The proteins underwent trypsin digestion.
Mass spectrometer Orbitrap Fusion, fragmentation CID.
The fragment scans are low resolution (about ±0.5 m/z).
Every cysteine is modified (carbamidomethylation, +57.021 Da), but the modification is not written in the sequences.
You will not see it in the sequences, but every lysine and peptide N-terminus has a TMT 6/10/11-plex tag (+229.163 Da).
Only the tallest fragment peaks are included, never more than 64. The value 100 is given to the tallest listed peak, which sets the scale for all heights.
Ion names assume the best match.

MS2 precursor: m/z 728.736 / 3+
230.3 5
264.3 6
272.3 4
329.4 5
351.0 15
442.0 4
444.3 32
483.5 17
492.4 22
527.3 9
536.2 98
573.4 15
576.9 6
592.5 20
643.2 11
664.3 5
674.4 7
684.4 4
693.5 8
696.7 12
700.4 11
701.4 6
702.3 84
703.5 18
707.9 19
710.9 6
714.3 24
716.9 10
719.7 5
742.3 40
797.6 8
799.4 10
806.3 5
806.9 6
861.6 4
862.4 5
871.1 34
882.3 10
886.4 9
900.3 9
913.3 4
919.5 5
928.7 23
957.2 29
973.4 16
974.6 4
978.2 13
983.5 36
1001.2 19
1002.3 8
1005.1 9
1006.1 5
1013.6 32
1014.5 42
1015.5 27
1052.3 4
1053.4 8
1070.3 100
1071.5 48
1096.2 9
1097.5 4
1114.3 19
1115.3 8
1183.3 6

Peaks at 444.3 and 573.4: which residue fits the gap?
gap=129.1; residue=glutamate (E); residue mass=129.0

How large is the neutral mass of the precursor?
Neutral mass: 2183.186 Da; formula: (m/z − 1.00728) × 3.

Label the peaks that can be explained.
{"b2": 444.3, "y8 2+": 536.2, "b3": 573.4, "y9 2+": 592.5, "y10 2+": 643.2, "y11 2+": 693.5, "y4": 700.4, "y4 isotope": 701.4, "b4": 702.3, "y12 2+": 742.3, "b5": 799.4, "y13 2+": 806.3, "y14 2+": 871.1, "b6-H2O": 882.3, "y6": 886.4, "b6": 900.3, "y15-H2O 2+": 919.5, "y15 2+": 928.7, "b14 2+": 957.2, "y7": 973.4, "b7": 1001.2, "b7 isotope": 1002.3, "y8": 1070.3, "b8": 1114.3, "b8 isotope": 1115.3}

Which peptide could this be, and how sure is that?
  VDEEPTTLPSGEAKPR, 99%

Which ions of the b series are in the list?
b2, b3, b4, b5, b6, b7, b8 and b14.